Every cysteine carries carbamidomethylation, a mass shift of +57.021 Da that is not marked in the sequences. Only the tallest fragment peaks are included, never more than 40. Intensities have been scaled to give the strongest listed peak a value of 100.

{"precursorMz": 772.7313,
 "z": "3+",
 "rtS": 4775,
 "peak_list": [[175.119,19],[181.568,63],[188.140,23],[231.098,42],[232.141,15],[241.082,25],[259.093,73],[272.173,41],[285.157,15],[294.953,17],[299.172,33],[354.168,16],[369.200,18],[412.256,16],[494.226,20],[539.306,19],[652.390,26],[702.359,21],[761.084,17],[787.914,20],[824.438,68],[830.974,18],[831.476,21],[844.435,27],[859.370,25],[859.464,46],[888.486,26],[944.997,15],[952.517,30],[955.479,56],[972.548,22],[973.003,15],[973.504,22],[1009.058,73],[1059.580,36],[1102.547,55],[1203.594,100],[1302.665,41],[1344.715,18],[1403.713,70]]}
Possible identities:
1. EEIGTVNGITVTFMGDLK[Acetyl]HGR: confident, 99%
Mods: acetylation on K18 | Molecular formula: C100H162N28O33S | Calculated mass: 2315.1580 Da | Backbone bonds with an ion: 14 of 20 | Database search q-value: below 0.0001 | Protein match: Multifunctional protein URA2 (URA2, P07259) | Location: 2052-2072 | Order taken from the database: G4-V6, N7-I9, G15-D16
Peak assignments: y1 = 175.119; y2 = 232.141; y3 = 369.200; y4 = 539.306; y5 = 652.390; y7 = 824.438; y8 = 955.479; y9 = 1102.547; y10 = 1203.594; y11 = 1302.665; y12 = 1403.713; y12++ = 702.359; y15++ = 844.435; y18++ = 973.003; b2 = 259.093; b2-H2O = 241.082; b3-H2O = 354.168; a2 = 231.098; NGI internal = 285.157; y18++ iso1 = 973.504

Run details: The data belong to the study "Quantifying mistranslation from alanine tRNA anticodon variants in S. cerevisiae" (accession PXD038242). The sample under study is from Saccharomyces cerevisiae. Experimental condition: material: cells; medium: medium lacking leucine and uracil. The proteins underwent trypsin digestion. Instrument: Orbitrap Eclipse; fragmentation: HCD.